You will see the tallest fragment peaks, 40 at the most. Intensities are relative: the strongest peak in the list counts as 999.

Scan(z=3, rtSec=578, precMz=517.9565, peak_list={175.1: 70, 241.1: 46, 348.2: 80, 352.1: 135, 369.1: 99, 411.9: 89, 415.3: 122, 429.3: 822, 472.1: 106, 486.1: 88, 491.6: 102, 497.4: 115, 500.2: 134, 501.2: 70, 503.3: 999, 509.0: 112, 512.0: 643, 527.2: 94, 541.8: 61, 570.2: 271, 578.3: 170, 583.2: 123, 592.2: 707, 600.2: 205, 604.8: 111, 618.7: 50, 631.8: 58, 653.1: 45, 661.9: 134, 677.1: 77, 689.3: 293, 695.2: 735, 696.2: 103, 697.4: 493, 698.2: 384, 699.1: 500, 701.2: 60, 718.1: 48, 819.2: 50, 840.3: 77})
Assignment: [TMT6plex]-NGAQTRPAGTPPR
Estimated probability: 0.99
Alternatives: none
Modifications: a TMT 6/10/11-plex tag on the N-terminus
Calculated monoisotopic mass: 1550.8480 Da
Explained intensity: 53%
Taxon: Mus musculus
Order not shown by the fragments: G2-A3, P7-A8
Peaks accounted for:
- 175.1: y1
- 369.1: y3
- 527.2: y5
- 695.2: y7
- 348.2: y7++
- 604.8: y12++
- 472.1: b3
- 600.2: b4
- 701.2: b5
- 429.3: b6++
- 541.8: b9++
- 592.2: b10++
- 689.3: b12++
- 352.1: y3-NH3
- 840.3: b6-NH3
- 631.8: b11-H2O++
- 583.2: b4-NH3 or b10-H2O++
- 512.0: precursor-H2O+++
- 696.2: y7 M+1

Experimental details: Sample species: Mus musculus. The digesting enzyme was trypsin. Fragmentation type: CID. The fragment scans are low resolution (about ±0.5 m/z).